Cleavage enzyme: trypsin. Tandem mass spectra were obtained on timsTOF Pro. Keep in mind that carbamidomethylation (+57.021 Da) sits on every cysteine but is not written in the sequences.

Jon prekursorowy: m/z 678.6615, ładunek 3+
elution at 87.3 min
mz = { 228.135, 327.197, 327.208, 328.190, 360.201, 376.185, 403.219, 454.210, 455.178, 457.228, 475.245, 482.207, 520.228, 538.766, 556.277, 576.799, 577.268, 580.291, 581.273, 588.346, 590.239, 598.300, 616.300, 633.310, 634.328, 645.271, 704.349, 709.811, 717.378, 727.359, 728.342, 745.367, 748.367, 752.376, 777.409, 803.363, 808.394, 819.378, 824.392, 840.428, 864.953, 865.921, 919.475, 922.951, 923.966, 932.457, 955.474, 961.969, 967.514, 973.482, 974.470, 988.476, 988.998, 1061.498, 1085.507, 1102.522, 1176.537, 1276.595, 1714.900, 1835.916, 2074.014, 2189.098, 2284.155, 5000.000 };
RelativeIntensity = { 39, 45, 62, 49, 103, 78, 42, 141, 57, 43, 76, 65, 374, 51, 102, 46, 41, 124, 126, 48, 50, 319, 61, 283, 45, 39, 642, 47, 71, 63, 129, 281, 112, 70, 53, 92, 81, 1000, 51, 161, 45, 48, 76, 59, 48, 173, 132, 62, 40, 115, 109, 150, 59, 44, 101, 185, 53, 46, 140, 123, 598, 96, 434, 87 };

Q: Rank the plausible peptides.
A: QPCIVFIDEIDALCGQR - 99%

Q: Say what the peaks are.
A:
y3: 360.20
internal FID: 376.19
b4-NH3: 482.21
y4: 520.23
b5-H2O: 580.29
b5-NH3: 581.27
b5: 598.30
y5: 633.31
y6: 704.35
a6: 717.38
b6-H2O: 727.36
b6-NH3: 728.34
b6: 745.37
y7: 819.38
y8: 932.46
b8-H2O: 955.47
b8: 973.48
y9: 1061.50
b9-NH3: 1085.51
b9: 1102.52
y10: 1176.54